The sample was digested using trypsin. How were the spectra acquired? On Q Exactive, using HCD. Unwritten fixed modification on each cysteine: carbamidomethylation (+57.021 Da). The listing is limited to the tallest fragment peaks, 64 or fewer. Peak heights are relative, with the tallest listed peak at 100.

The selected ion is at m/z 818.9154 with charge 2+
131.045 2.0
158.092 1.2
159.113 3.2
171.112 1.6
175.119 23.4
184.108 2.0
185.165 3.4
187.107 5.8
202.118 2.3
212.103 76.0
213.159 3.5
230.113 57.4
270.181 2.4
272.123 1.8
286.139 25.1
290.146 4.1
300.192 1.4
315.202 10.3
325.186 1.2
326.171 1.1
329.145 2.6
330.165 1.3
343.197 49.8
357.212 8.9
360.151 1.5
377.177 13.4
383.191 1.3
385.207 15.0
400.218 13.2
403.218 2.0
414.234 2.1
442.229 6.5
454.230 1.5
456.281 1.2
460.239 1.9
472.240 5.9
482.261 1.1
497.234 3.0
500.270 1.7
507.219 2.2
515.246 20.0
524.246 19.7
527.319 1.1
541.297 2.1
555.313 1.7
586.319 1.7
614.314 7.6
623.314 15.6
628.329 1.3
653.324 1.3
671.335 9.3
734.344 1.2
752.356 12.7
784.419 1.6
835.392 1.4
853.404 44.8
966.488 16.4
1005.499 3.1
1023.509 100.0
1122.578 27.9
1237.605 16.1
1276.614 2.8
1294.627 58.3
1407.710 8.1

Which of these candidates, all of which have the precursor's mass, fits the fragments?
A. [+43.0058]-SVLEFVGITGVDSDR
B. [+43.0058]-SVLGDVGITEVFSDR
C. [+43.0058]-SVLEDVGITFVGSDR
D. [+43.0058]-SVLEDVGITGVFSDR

Choose B, [+43.0058]-SVLGDVGITEVFSDR. Looking at matched b and y ions, we get 9 for A, 21 for B, 9 for C and 11 for D.

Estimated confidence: 0.90
Assigned peaks:
175.119  y1
290.146  y2
377.177  y3
524.246  y4
623.314  y5
752.356  y6
853.404  y7
966.488  y8
1023.509  y9
1122.578  y10
1237.605  y11
1294.627  y12
1407.710  y13
131.045  b1
230.113  b2
343.197  b3
400.218  b4
515.246  b5
614.314  b6
671.335  b7
784.419  b8
158.092  y1-NH3
360.151  y3-NH3
507.219  y4-NH3
734.344  y6-H2O
835.392  y7-H2O
1005.499  y9-H2O
1276.614  y12-H2O
212.103  b2-H2O
325.186  b3-H2O
497.234  b5-H2O
653.324  b7-H2O
202.118  a2
315.202  a3
586.319  a6
171.112  internal-LG
185.165  internal-VL-CO
213.159  internal-VL
270.181  internal-VLG
272.123  internal-GDV
286.139  internal-LGD
329.145  internal-GDVG
330.165  internal-TEV
385.207  internal-VLGD